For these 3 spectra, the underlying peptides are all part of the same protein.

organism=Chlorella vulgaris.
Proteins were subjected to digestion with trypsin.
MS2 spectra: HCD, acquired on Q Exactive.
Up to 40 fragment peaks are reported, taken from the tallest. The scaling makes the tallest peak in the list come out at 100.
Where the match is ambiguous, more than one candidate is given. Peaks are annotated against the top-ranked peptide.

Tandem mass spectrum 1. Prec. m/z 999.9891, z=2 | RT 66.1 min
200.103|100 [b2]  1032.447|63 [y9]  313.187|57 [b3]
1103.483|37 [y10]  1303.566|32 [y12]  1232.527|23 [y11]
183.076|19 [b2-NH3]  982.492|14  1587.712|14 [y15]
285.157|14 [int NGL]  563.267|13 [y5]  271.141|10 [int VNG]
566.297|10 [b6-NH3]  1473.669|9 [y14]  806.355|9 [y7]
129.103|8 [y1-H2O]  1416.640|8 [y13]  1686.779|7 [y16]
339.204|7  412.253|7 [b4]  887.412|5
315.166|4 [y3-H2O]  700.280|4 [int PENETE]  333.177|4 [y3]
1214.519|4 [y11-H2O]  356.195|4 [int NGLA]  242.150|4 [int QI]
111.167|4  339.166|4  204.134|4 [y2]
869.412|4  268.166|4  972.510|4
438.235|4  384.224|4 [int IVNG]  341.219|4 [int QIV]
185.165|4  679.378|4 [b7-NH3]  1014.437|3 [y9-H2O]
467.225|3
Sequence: AQIVNGLAEAPENETEEGK
Confidence: 99%

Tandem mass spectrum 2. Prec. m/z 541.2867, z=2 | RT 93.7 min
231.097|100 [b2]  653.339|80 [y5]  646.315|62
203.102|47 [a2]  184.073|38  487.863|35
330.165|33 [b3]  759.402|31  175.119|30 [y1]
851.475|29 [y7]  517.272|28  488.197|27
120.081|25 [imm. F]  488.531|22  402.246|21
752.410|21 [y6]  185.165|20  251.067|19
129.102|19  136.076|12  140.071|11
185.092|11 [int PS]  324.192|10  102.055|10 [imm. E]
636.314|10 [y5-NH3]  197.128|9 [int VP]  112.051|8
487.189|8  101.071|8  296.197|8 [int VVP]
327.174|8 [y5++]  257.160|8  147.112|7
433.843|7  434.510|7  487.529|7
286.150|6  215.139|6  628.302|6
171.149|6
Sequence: TEVVPSFFR
Confidence: 99%

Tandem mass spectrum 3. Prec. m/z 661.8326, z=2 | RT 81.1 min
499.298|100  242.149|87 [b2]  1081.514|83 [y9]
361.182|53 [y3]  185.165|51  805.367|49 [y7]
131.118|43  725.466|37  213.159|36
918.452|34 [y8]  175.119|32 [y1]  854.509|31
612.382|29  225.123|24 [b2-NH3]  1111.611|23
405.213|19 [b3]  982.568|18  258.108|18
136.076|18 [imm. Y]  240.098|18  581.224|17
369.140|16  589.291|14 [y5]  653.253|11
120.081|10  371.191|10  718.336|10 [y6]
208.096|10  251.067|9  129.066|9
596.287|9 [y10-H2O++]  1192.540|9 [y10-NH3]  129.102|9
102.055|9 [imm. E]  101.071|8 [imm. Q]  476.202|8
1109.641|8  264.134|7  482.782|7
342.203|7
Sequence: IQYLSELDGER
Confidence: 99%
Probable co-eluting peptide: VLEQELIPVQR (2+), giving 213.159 (b2), 342.203 (b3), 499.298 (y4), 612.382 (y5), 725.466 (y6), 854.509 (y7), 982.568 (y8), 1111.611 (y9)

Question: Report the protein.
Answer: Nucleosome assembly protein (D9Q98_007763, A0A9D4YTH1).

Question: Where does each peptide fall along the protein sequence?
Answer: IQYLSELDGER (67-77), AQIVNGLAEAPENETEEGK (107-125), TEVVPSFFR (256-264).

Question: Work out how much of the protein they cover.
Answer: The coverage comes to 39 of 382 residues, or 10%.